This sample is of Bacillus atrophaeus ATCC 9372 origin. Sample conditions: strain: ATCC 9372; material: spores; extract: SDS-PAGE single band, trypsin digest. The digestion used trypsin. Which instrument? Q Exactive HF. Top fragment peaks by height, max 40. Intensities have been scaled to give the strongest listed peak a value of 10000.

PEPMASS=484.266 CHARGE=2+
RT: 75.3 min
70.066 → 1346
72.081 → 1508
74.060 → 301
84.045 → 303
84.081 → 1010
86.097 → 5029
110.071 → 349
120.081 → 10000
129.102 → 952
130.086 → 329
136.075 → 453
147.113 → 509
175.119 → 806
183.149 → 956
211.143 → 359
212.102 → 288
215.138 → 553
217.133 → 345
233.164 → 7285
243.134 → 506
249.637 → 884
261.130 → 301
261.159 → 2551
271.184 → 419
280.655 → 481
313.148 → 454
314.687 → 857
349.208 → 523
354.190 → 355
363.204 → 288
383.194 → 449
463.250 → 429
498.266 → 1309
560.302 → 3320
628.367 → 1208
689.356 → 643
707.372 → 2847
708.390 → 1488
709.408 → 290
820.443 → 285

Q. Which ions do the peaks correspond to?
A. Imm-P (70.066); Imm-T (74.060); Imm-K-17 (84.081); Imm-L/I (86.097); Imm-F (120.081); y1-18 (129.102); y1-17 (130.086); y1 (147.113); int. PN (212.102); a2 (233.164); b2 (261.159); y5^2+ (280.655); int. PNT (313.148); y3 (349.208); y6^2+ (354.190); y4 (463.250); y5 (560.302); y6-18 (689.356); y6 (707.372)

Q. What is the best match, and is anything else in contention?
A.
- FLFPNTTK | 0.99

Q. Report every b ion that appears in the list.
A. b2.

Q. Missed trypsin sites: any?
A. None present.

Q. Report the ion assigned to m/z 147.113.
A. m/z 147.113 is identified as y1, representing the last residue (K), charge 1+.